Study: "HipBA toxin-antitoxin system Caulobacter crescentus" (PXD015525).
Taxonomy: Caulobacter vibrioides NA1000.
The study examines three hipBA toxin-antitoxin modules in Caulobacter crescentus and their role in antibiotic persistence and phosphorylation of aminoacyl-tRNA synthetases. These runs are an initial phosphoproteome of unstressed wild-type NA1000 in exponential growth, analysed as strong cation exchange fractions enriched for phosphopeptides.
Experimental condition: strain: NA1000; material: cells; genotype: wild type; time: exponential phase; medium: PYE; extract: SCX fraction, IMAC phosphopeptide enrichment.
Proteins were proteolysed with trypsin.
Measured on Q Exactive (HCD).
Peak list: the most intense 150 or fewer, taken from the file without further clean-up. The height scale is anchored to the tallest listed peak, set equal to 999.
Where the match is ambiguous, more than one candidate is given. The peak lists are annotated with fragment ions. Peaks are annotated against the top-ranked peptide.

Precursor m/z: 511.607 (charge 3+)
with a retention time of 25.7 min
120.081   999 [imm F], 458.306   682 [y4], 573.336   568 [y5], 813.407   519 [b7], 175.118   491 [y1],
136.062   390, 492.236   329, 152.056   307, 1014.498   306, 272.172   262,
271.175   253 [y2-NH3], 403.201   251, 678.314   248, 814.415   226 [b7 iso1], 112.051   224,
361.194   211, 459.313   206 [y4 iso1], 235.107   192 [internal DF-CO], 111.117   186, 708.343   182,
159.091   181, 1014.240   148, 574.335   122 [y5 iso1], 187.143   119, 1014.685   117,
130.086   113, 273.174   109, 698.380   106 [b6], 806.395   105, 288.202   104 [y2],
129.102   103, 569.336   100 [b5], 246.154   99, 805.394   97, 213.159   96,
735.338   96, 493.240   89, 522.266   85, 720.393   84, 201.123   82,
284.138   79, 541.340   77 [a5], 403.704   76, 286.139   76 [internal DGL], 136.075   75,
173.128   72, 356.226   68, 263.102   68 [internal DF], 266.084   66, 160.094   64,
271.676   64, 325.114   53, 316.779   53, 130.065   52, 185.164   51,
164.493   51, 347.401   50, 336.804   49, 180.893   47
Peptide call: LAREVEDFDGLLR, confident
Elemental formula: C67H109N19O22 | Theoretical neutral mass: 1531.7995 Da | Matched intensity: 46% | Bonds covered: 7 of 12 | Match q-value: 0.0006 | Organism: Caulobacter vibrioides | Precursor neutral mass: 1531.799 Da